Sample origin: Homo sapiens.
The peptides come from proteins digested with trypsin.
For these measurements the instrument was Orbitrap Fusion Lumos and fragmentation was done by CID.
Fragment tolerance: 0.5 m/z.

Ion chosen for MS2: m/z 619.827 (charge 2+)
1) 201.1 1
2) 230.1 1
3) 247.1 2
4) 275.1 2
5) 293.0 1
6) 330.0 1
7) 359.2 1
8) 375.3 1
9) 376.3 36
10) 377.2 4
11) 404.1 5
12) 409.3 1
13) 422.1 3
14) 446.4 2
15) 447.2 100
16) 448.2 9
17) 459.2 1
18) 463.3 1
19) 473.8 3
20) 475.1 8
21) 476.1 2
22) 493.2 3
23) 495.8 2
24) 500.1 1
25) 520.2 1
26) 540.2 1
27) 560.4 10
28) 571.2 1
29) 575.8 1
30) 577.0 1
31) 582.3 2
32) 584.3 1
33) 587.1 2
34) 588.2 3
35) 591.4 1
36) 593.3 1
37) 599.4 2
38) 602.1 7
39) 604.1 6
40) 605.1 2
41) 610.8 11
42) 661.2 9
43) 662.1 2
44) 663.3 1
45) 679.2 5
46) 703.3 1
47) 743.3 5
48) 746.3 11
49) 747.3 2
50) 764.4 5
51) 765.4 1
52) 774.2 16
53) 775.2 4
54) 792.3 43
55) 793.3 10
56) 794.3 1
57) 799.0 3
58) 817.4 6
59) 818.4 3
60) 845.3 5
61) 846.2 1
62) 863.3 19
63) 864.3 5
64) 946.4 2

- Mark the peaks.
  y1 +K[+229.1629] at 376.3; y2 +A at 447.2; y3 +I at 560.4; y5 +EG at 746.3; y6 +A at 817.4; y7 +E at 946.4; y7^2 at 473.8; b3 +EYE at 422.1; b4 +A at 493.2; b6 +EG at 679.2; b7 +I at 792.3; b8 +A at 863.3; y4-18 at 599.4; b2-18 at 275.1; b3-18 at 404.1; b4-18 at 475.1; b5-18 at 604.1; b6-18 at 661.2; b7-18 at 774.2; b8-18 at 845.3; a7 at 764.4; precursor-18^2 at 610.8; y1 13C at 377.2; y2 13C at 448.2; b4-18 13C at 476.1; b5-18 13C at 605.1; b6-18 13C at 662.1; y5 13C at 747.3; b7-18 13C at 775.2; b7 13C at 793.3; y6 13C at 818.4; b8-18 13C at 846.2; b8 13C at 864.3

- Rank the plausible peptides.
  1. EYEAEGIAK[+229.1629] | firm, 99%

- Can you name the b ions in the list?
  b3, b4, b6, b7 and b8.

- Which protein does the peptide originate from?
  Methylcrotonoyl-CoA carboxylase beta chain, mitochondrial (MCCC2, Q9HCC0), residues 412 to 420.